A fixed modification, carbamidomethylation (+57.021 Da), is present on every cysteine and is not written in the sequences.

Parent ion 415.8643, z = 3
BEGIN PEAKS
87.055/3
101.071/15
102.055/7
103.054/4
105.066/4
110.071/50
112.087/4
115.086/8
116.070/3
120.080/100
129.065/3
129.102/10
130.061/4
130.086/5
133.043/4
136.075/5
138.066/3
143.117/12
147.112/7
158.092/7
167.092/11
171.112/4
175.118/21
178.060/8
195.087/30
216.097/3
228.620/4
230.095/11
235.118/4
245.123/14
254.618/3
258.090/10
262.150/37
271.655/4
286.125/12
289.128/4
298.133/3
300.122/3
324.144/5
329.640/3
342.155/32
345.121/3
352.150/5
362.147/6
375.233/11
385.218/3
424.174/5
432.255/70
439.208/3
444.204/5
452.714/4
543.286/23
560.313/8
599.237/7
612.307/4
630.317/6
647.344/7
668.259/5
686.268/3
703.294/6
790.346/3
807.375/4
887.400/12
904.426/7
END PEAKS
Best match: FGHPCSQGISR (high)
Theoretical neutral mass: 1244.5720 Da
Error: -0.8 ppm
Backbone bonds with an ion: 8 of 10
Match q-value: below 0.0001
Protein match: VWFD domain-containing protein (A0A671UB16)
Location: 495-505
Species: Sparus aurata
Fragment assignments: 120.08 [F immonium] | 432.26 [y4] | 110.07 [H immonium] | 262.15 [y2] | 342.16 [b3] | 195.09 [internal GH] | 543.29 [y5-NH3] | 175.12 [y1] | 101.07 [Q immonium] | 245.12 [y2-NH3] | 143.12 [internal GI-CO] | 887.40 [y8-NH3] | 375.23 [y3] | 167.09 [internal GH-CO] | 230.10 [internal PC-CO] | 258.09 [internal PC] | 560.31 [y5] | 158.09 [y1-NH3] | 904.43 [y8] | 599.24 [b5] | 647.34 [y6] | 630.32 [y6-NH3] | 324.14 [b3-H2O] | 668.26 [b6-H2O] | 444.20 [y8-NH3++] | 235.12 [internal HP] | 171.11 [internal GI] | 452.71 [y8++] | 112.09 [R-NH3 immonium] | 133.04 [C(cam) immonium] | 807.38 [y7] | 271.66 [y5-H2O++] | 790.35 [y7-NH3] | 300.12 [b5++] | 216.10 [internal SQ] | 439.21 [b4] | 686.27 [b6] | 345.12 [internal PCS]

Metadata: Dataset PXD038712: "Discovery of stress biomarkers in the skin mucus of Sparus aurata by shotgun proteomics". The sample derives from Sparus aurata. Experimental condition: material: skin mucus; treatment: hypoxia. Digestion protease: trypsin. Acquisition instrument: Q Exactive.